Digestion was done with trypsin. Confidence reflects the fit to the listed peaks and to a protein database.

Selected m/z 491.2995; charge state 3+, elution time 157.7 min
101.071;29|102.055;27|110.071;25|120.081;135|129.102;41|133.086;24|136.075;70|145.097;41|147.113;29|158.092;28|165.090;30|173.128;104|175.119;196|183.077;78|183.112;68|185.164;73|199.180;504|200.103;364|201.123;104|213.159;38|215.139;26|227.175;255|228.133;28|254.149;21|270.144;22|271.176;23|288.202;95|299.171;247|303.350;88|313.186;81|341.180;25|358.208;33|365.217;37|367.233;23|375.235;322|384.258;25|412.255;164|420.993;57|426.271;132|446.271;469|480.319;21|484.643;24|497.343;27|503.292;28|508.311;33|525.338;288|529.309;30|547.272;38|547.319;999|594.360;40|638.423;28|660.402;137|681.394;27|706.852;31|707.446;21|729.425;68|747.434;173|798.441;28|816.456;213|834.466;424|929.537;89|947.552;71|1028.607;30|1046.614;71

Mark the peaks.
101.071: imm(Q)
158.092: y1-NH3
173.128: internal IS-CO
175.119: y1
183.112: internal IS-H2O
185.164: internal VI-CO
199.180: a2
200.103: internal AQ
201.123: internal IS
213.159: internal VI
215.139: internal IT
227.175: b2
228.133: internal QV
271.176: y2-NH3
288.202: y2
299.171: internal AQV
313.186: internal IAQ
358.208: y3-NH3
365.217: y7-H2O 2+
375.235: y3
412.255: internal IAQV
426.271: b4
446.271: y4
497.343: a5
508.311: b5-NH3
525.338: b5
529.309: y5-H2O
547.319: y5
638.423: b6
660.402: y6
707.446: b7-H2O
729.425: y7-H2O
747.434: y7
816.456: y8-H2O
834.466: y8
929.537: y9-H2O
947.552: y9
1028.607: y10-H2O
1046.614: y10

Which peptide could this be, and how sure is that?
LIAQVISSITASLR, 99%

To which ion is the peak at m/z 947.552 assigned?
m/z 947.552 is identified as y9, representing the last 9 residues (ISSITASLR), charge 1+.

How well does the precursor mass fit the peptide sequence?
The m/z should be 491.2996 in theory, so the error is -0.2 ppm.